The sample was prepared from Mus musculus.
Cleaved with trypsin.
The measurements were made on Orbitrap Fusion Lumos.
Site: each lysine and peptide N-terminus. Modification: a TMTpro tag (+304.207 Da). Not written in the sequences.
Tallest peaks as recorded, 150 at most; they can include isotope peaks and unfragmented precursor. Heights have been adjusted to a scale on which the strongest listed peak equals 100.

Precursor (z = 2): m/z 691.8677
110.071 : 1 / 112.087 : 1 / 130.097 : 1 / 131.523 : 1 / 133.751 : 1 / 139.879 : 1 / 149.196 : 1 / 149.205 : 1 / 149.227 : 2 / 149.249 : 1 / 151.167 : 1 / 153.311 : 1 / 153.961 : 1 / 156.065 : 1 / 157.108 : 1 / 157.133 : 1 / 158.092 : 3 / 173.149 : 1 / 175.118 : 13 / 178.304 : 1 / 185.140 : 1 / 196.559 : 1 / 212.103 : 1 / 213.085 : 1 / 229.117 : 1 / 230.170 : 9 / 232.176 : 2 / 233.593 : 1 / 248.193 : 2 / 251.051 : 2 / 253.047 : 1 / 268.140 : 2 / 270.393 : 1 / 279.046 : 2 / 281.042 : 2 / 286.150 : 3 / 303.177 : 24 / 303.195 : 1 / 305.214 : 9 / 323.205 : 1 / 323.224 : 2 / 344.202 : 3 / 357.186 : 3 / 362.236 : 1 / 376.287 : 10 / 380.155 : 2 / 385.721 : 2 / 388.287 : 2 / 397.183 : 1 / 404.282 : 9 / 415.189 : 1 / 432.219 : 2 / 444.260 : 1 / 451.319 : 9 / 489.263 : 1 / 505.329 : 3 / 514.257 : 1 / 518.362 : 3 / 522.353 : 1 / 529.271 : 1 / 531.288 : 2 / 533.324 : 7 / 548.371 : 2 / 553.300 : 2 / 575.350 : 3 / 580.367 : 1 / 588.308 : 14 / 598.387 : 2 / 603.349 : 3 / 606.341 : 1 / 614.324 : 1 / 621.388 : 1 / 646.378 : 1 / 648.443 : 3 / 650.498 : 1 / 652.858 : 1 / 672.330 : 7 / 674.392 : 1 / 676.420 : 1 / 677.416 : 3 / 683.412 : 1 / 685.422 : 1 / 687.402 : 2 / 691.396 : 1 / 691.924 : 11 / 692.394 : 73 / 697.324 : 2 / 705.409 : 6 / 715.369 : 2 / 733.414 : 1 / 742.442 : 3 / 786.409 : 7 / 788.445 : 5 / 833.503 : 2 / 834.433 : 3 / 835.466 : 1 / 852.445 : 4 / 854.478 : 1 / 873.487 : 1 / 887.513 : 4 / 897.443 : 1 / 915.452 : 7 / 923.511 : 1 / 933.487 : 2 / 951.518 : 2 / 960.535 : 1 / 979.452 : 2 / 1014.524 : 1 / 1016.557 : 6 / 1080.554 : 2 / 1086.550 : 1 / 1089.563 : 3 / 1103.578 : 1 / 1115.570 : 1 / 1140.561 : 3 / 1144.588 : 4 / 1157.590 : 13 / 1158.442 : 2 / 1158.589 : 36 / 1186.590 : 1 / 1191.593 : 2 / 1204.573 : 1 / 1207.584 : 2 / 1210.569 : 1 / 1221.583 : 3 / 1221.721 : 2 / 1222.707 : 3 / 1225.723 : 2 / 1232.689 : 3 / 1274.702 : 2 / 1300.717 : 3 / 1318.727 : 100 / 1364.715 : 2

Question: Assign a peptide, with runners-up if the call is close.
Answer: VEATM(+15.99)VEQR (0.99)

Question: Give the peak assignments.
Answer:
m/z 175.12: y1
m/z 303.18: y2
m/z 432.22: y3
m/z 531.29: y4
m/z 979.45: y8
m/z 404.28: b1
m/z 533.32: b2
m/z 705.41: b4
m/z 852.45: b5
m/z 951.52: b6
m/z 1080.55: b7
m/z 157.11: y1-H2O
m/z 158.09: y1-NH3
m/z 286.15: y2-NH3
m/z 415.19: y3-NH3
m/z 514.26: y4-NH3
m/z 614.32: y5-CH4SO
m/z 715.37: y6-CH4SO
m/z 786.41: y7-CH4SO
m/z 915.45: y8-CH4SO
m/z 687.40: b4-H2O
m/z 788.45: b5-CH4SO
m/z 834.43: b5-H2O
m/z 887.51: b6-CH4SO
m/z 1016.56: b7-CH4SO
m/z 1191.59: b8-NH3
m/z 376.29: a1
m/z 505.33: a2
m/z 677.42: a4
m/z 923.51: a6
m/z 112.09: imm. R-NH3
m/z 305.21: tag ion

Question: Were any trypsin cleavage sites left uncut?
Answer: Count: 0.

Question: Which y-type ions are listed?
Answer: y1, y2, y3, y4 and y8.